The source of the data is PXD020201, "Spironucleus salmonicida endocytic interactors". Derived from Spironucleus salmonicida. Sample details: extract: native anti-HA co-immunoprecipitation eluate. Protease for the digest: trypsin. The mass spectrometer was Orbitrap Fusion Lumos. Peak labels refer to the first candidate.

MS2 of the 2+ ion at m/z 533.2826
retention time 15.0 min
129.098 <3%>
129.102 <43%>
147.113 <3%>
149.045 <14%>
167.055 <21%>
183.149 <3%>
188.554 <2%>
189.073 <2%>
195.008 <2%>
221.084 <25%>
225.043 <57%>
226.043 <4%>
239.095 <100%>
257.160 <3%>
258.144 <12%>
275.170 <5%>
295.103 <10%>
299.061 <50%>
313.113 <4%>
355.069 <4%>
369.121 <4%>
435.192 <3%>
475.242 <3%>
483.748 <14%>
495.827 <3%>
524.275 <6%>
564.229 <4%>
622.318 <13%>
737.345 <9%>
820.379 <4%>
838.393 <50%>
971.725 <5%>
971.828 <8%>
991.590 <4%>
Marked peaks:
y1 +K	147.113
y2 +Q	275.170
y5 +FAE	622.318
y6 +D	737.345
y7 +T	838.393
y8++ +K	483.748
y1-H2O	129.102
y2-H2O	257.160
y2-NH3	258.144
y7-H2O	820.379
precursor-H2O++	524.275
Assignment: VKTDFAEQK
How sure: 0.99
Calculated mass: 1064.5502 Da | Precursor error: +0.4 ppm | Intensity explained: 32% | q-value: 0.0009 | Species: Spironucleus salmonicida | Observed mass: 1064.551 Da